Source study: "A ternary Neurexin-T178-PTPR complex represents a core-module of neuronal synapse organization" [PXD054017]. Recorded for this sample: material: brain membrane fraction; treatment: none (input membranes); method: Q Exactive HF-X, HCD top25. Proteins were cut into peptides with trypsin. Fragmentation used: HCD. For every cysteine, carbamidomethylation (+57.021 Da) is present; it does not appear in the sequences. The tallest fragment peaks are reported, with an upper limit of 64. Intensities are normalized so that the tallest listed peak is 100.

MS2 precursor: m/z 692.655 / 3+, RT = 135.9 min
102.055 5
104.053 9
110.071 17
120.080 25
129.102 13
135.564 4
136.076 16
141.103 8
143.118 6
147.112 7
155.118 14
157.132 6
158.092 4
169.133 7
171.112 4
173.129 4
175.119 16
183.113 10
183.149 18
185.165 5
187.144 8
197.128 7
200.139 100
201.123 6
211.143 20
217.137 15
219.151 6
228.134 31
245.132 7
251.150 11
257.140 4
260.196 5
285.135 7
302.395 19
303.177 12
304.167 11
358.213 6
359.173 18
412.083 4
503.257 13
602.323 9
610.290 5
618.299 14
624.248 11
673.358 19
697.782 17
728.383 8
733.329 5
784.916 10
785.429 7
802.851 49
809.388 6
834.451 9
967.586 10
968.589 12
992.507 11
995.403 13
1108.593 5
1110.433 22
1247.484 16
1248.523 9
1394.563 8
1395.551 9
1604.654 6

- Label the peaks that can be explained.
  200.14 a2, 802.85 y12++, 228.13 b2, 120.08 immonium F, 1110.43 y8, 211.14 IP internal, 359.17 b3, 183.15 IP-CO internal, 697.78 y10++, 110.07 immonium H, 175.12 y1, 1247.48 y9, 217.14 IM-CO internal, 618.30 y4, 995.40 y7, 303.18 y2, 624.25 y9++, 104.05 immonium M, 1395.55 y10 iso1, 1394.56 y10, 285.14 FH internal, 245.13 IM internal, 358.21 IMI internal, 102.06 immonium E, 610.29 PIFHD internal, 733.33 y5, 257.14 FH-CO internal, 158.09 y1-NH3

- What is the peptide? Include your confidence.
  NIMIPIFHDMMDWEQR
Conf.: 0.99

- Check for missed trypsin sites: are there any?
  Count: 0.

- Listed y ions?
  y1, y2, y4, y5, y7, y8, y9, y10 and y12.

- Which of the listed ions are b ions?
  b2 and b3.